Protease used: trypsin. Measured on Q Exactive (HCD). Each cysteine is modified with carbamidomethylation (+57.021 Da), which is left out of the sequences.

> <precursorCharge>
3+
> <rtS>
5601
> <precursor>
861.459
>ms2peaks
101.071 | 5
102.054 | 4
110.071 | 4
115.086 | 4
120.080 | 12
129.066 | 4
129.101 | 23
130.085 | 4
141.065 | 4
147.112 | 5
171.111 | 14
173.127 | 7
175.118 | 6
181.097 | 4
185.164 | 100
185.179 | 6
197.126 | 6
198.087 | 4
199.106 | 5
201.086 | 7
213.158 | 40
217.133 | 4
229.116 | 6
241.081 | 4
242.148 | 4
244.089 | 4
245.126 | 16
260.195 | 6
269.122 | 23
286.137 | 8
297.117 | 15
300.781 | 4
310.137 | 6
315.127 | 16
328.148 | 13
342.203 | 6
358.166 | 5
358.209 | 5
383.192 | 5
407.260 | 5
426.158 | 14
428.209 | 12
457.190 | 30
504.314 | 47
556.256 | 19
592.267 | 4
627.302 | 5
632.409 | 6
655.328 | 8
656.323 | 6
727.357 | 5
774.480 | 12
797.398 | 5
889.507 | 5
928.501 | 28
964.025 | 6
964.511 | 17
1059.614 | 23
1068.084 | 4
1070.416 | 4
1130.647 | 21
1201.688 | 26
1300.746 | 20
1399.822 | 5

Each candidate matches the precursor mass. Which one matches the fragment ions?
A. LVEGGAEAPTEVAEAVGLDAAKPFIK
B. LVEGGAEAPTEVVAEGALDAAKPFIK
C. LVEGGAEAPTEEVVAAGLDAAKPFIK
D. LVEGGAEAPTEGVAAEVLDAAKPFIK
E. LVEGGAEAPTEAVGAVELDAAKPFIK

LVEGGAEAPTEEVVAAGLDAAKPFIK, labeled C. For the b and y ions, the match counts are 14 for A, 14 for B, 18 for C, 13 for D and 13 for E.

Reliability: 99%
Fragment annotation: 147.112 y(1) | 260.195 y(2) | 407.260 y(3) | 504.314 y(4) | 632.409 y(5) | 774.480 y(7) | 889.507 y(8) | 1059.614 y(10) | 1130.647 y(11) | 1201.688 y(12) | 1300.746 y(13) | 1399.822 y(14) | 928.501 y(18)++ | 964.025 y(19)++ | 213.158 b(2) | 342.203 b(3) | 656.323 b(7) | 727.357 b(8) | 129.101 y(1)-H2O | 130.085 y(1)-NH3 | 185.164 a(2) | 101.071 internal GA-CO | 129.066 internal GA | 171.111 internal VA | 181.097 internal PT-H2O | 199.106 internal PT | 201.086 internal AE | 217.133 internal PF-CO | 229.116 internal VE | 242.148 internal VAA | 244.089 internal EGG | 245.126 internal PF | 286.137 internal VEG | 310.137 internal PTE-H2O | 315.127 internal EGGA | 328.148 internal PTE | 358.209 internal PFI | 457.190 internal PTEE | 556.256 internal PTEEV | 655.328 internal PTEEVV | 102.054 imm E | 120.080 imm F